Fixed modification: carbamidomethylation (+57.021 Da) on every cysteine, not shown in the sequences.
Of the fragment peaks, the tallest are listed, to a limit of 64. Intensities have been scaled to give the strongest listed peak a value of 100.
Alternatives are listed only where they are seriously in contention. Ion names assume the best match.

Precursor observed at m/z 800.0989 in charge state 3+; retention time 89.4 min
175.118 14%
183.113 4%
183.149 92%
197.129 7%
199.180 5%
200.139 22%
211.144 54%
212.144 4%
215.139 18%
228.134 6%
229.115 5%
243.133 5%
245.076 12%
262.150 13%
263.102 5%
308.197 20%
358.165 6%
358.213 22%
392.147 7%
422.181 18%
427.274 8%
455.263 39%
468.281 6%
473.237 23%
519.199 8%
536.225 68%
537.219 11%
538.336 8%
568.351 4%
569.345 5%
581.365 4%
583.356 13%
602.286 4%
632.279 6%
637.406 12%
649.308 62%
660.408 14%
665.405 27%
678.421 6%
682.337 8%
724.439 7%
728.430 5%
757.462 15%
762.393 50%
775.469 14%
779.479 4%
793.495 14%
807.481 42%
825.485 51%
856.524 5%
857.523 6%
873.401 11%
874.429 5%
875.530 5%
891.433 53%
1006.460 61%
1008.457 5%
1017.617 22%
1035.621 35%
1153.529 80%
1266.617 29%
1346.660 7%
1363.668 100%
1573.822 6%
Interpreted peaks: [(175.118, "y1"), (262.150, "y2"), (422.181, "y3"), (536.225, "y4"), (649.308, "y5"), (762.393, "y6"), (891.433, "y7"), (1006.460, "y8"), (1153.529, "y9"), (1266.617, "y10"), (1363.668, "y11"), (682.337, "y11++"), (243.133, "b2"), (468.281, "b4"), (678.421, "b6"), (825.485, "b7"), (1035.621, "b9"), (519.199, "y4-NH3"), (632.279, "y5-NH3"), (660.408, "b6-H2O"), (807.481, "b7-H2O"), (1017.617, "b9-H2O"), (215.139, "a2"), (183.149, "internal-PL-CO"), (200.139, "internal-IN-CO"), (211.144, "internal-PL"), (228.134, "internal-IN"), (245.076, "internal-DE"), (263.102, "internal-FD"), (308.197, "internal-PPL"), (358.213, "internal-PLF"), (392.147, "internal-FDE"), (455.263, "internal-PPLF"), (473.237, "internal-PLFD"), (568.351, "internal-PLFPL"), (665.405, "internal-PPLFPL")]
Call: ELKPPLFPLPLFDELINCSR
Confidence: very strong
PTMs: only the fixed ones
Chemical formula: C112H176N26O30S
Calculated mass: 2397.2766 Da
Error: -0.7 ppm
Explained intensity: 84%
Bond coverage: 15 of 19
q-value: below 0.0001
Species: Dreissena polymorpha

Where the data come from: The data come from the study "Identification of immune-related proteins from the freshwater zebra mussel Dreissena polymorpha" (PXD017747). Sample species: Dreissena polymorpha. Protein cleavage by trypsin. The instrument used was Q Exactive HF.